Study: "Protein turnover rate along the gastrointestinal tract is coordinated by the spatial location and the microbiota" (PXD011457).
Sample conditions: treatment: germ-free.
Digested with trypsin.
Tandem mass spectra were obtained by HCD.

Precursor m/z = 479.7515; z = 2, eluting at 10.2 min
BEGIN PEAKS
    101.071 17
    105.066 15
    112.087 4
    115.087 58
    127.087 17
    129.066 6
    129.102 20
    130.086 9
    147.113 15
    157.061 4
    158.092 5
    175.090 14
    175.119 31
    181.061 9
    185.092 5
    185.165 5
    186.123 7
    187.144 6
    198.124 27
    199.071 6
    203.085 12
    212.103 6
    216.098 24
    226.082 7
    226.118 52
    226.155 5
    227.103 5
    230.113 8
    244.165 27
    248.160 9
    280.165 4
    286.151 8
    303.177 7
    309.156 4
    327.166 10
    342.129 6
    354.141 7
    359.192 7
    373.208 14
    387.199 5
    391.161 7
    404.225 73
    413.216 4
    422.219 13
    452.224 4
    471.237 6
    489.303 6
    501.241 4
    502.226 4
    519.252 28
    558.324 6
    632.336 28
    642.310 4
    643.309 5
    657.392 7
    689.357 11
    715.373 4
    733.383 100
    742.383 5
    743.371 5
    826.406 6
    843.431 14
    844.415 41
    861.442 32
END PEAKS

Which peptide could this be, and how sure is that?
PQTLDTQR
How sure: confident, 99%

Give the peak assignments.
{"175.12": "y1", "303.18": "y2", "404.23": "y3", "519.25": "y4", "632.34": "y5", "733.38": "y6", "861.44": "y7", "226.12": "b2", "327.17": "b3", "158.09": "y1-NH3", "286.15": "y2-NH3", "387.20": "y3-NH3", "501.24": "y4-H2O", "502.23": "y4-NH3", "715.37": "y6-H2O", "843.43": "y7-H2O", "844.42": "y7-NH3", "422.22": "y7-H2O^2", "309.16": "b3-H2O", "198.12": "a2", "471.24": "prec-NH3^2", "212.10": "int(QT-H2O)", "230.11": "int(QT)", "101.07": "Q immonium", "112.09": "R-NH3 immonium"}

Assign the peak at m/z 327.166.
The m/z 327.166 peak is b3, meaning the first 3 residues (PQT), charge 1+.

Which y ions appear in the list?
y1, y2, y3, y4, y5, y6 and y7.

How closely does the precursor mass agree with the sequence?
Referenced to the computed m/z of 479.7513, the error is +0.5 ppm.

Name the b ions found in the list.
b2 and b3.